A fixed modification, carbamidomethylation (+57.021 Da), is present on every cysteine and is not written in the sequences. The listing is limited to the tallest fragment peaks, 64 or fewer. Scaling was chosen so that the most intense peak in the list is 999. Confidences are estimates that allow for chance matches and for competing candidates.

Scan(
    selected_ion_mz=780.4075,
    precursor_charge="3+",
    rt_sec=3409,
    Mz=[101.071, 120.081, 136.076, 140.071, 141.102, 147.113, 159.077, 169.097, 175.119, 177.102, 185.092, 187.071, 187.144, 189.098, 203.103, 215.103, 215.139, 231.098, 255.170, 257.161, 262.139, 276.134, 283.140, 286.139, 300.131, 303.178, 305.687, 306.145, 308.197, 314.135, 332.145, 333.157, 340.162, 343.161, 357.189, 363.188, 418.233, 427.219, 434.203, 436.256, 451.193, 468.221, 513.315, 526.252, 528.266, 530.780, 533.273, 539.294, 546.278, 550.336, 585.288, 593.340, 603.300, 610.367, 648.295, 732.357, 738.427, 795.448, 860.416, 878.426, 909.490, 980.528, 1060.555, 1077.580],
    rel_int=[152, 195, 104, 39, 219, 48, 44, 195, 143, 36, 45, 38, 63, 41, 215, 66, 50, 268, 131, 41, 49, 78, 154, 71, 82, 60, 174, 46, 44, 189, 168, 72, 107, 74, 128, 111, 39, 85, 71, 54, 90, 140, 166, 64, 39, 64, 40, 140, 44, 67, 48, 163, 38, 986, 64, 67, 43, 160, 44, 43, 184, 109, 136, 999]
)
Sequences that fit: {"TETITGFQVDAVPANGQPPIQR": 0.99}
Elemental formula: C102H163N29O34; Theoretical neutral mass: 2338.1917 Da; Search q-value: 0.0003; Taxon: Equus caballus; Order taken from the database: T1-E2, I4-T5, F7-Q8, V9-V12, P19-I20
Peak annotations: 1077.58 = y10 | 610.37 = y5 | 231.10 = b2 | 141.10 = int PA-28 | 203.10 = a2 | 120.08 = imm(F) | 169.10 = int PA | 314.14 = b3-18 | 909.49 = y8 | 305.69 = y5^2+ | 332.15 = b3 | 513.32 = y4 | 593.34 = y5-17 | 795.45 = y7 | 283.14 = int PAN | 101.07 = imm(Q) | 175.12 = y1 | 468.22 = int PANGQ | 539.29 = y10^2+ | 1060.56 = y10-17 | 980.53 = y9 | 340.16 = int PANG | 427.22 = b4-18 | 300.13 = int NGQ | 276.13 = int FQ | 343.16 = int QVD | 333.16 = int GFQ | 286.14 = int VDA | 434.20 = int TGFQ | 732.36 = b7-18 | 215.10 = int VD | 530.78 = y10-17^2+ | 187.14 = int TI-28 | 303.18 = y2 | 436.26 = int QPPI | 215.14 = int TI | 585.29 = b6-18 | 306.15 = int TGF | 546.28 = b5 | 308.20 = int PPI | 159.08 = int TG | 860.42 = b8-18 | 878.43 = b8 | 738.43 = y6 | 257.16 = y4^2+ | 528.27 = b5-18 | 603.30 = b6 | 187.07 = int DA

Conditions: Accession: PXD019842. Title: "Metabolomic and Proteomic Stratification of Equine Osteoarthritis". Sample from Equus caballus. Conditions of this sample: material: synovial fluid; extract: ProteoMiner depleted. The digest was prepared with trypsin. Instrument used: Q Exactive.